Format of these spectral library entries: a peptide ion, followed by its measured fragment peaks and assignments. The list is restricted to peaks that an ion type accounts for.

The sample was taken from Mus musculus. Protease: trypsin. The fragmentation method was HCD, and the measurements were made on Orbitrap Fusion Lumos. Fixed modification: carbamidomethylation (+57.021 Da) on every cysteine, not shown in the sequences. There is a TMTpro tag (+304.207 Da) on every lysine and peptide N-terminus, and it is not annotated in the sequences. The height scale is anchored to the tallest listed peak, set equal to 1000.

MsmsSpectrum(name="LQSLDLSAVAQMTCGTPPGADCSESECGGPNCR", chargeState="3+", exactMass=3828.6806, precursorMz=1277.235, ms2={155.081: (114, "PG internal"), 159.076: (73, "SA internal"), 171.113: (64, "AV internal"), 175.119: (103, "y1"), 200.103: (99, "AQ internal"), 226.119: (61, "PGA internal"), 262.086: (110, "TC internal"), 298.141: (154, "SLD-H2O internal"), 316.150: (101, "SLD internal"), 319.107: (99, "TCG internal"), 323.171: (114, "PPGA internal"), 335.150: (164, "y2"), 341.145: (192, "PGAD internal"), 418.298: (313, "b1"), 432.191: (75, "AQMT internal"), 438.198: (339, "PPGAD internal"), 546.247: (152, "y4"), 546.359: (355, "b2"), 603.267: (247, "y5"), 615.378: (82, "b3-H2O"), 633.389: (319, "b3"), 660.288: (287, "y6"), 746.473: (333, "b4"), 820.317: (381, "y7"), 861.502: (1000, "b5"), 876.823: (528, "y16^2"), 916.837: (133, "y17-NH3^2"), 925.349: (992, "y17^2"), 949.363: (94, "y8"), 974.583: (406, "b6"), 1036.394: (378, "y9"), 1043.605: (228, "b7-H2O"), 1061.615: (427, "b7"), 1114.645: (245, "b8-H2O"), 1132.654: (492, "b8"), 1165.436: (121, "y10"), 1231.719: (371, "b9"), 1252.471: (155, "y11"), 1302.757: (235, "b10"), 1412.498: (174, "y12"), 1655.589: (172, "y15"), 1849.688: (202, "y17")})
Confidence: 0.99

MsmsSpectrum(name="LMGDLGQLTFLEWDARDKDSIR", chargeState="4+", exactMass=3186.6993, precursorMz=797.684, ms2={101.071: (75, "imm(Q)"), 120.081: (70, "imm(F)"), 175.119: (239, "y1"), 186.087: (60, "GQ internal"), 304.096: (64, "MGD internal"), 305.215: (63, "whole tag"), 375.235: (484, "y3"), 390.303: (53, "a1"), 418.298: (324, "b1"), 422.248: (219, "y8^3"), 461.787: (87, "y5^2"), 549.339: (140, "b2"), 606.362: (74, "b3"), 632.868: (275, "y8^2"), 721.388: (1000, "b4"), 783.422: (84, "y10^2"), 834.472: (196, "b5"), 847.943: (84, "y11^2"), 891.495: (235, "b6"), 895.974: (55, "y12-NH3^2"), 904.486: (120, "y12^2"), 904.985: (179, "y12^2 13C"), 922.566: (92, "y5"), 969.509: (52, "y13-NH3^2"), 978.021: (161, "y13^2"), 978.519: (369, "y13^2 13C"), 991.556: (50, "a7"), 1019.550: (259, "b7"), 1020.038: (91, "y14-NH3^2"), 1028.543: (293, "y14^2"), 1029.044: (570, "y14^2 13C"), 1085.086: (119, "y15^2"), 1177.632: (78, "y17^2")})
Confidence: 0.99

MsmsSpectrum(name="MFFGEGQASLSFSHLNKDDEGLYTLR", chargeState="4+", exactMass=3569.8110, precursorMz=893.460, ms2={101.071: (91, "imm(Q)"), 102.055: (210, "imm(E)"), 110.071: (222, "imm(H)"), 120.081: (462, "imm(F)"), 159.076: (81, "AS internal"), 169.061: (89, "GE-H2O internal"), 175.119: (256, "y1"), 186.087: (302, "GQ internal"), 187.071: (381, "GE internal"), 225.098: (85, "SH internal"), 244.093: (81, "GEG internal"), 305.214: (122, "whole tag"), 334.140: (87, "FGE internal"), 408.258: (116, "a1"), 436.255: (574, "b1"), 552.319: (83, "y4"), 555.327: (85, "a2"), 583.324: (990, "b2"), 702.400: (151, "a3"), 722.422: (317, "y6"), 730.393: (1000, "b3"), 733.715: (84, "y16^3"), 787.413: (905, "b4"), 814.435: (500, "y11^2"), 851.463: (561, "y7"), 870.977: (499, "y12^2"), 888.463: (105, "a5"), 916.457: (878, "b5"), 939.508: (291, "y13^2"), 966.490: (461, "y8"), 973.477: (473, "b6"), 983.021: (388, "y14^2"), 1056.556: (303, "y15^2"), 1081.515: (200, "y9"), 1100.073: (471, "y16^2"), 1101.537: (316, "b7"), 1156.616: (197, "y17^2"), 1172.572: (147, "b8"), 1191.627: (77, "y18-NH3^2"), 1200.132: (340, "y18^2"), 1235.651: (208, "y19^2"), 1241.592: (145, "b9-H2O"), 1259.601: (112, "b9"), 1328.186: (76, "y21^2"), 1627.865: (93, "y11")})
Confidence: 0.99

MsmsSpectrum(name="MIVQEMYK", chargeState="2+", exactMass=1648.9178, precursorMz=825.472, ms2={101.071: (93, "imm(Q)"), 136.076: (214, "imm(Y)"), 305.215: (905, "whole tag"), 436.255: (1000, "b1"), 451.321: (863, "y1"), 549.339: (583, "b2"), 614.383: (319, "y2"), 648.406: (524, "b3"), 745.427: (164, "y3"), 776.465: (340, "b4"), 874.466: (273, "y4"), 905.507: (408, "b5"), 1002.524: (145, "y5"), 1036.557: (235, "b6"), 1101.592: (216, "y6")})
Confidence: 0.90

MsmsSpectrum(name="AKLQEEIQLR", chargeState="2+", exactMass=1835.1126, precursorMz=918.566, ms2={102.054: (417, "imm(E)"), 175.119: (803, "y1"), 288.203: (188, "y2"), 305.215: (1000, "whole tag"), 348.257: (144, "a1"), 376.252: (363, "b1"), 416.263: (180, "y3"), 529.347: (980, "y4"), 589.874: (191, "b5^2"), 654.396: (723, "b6^2"), 658.390: (855, "y5"), 710.939: (441, "b7^2"), 730.943: (158, "y9^2"), 774.967: (777, "b8^2"), 787.433: (305, "y6"), 808.554: (431, "b2"), 831.504: (243, "b9^2"), 909.560: (150, "prec-H2O^2"), 910.052: (779, "prec-NH3^2"), 915.492: (303, "y7"), 921.642: (201, "b3"), 1028.578: (523, "y8"), 1049.699: (234, "b4"), 1178.743: (210, "b5"), 1307.785: (331, "b6"), 1420.872: (144, "b7"), 1460.881: (383, "y9"), 1531.915: (331, "b8-NH3"), 1548.931: (198, "b8")})
Confidence: 0.99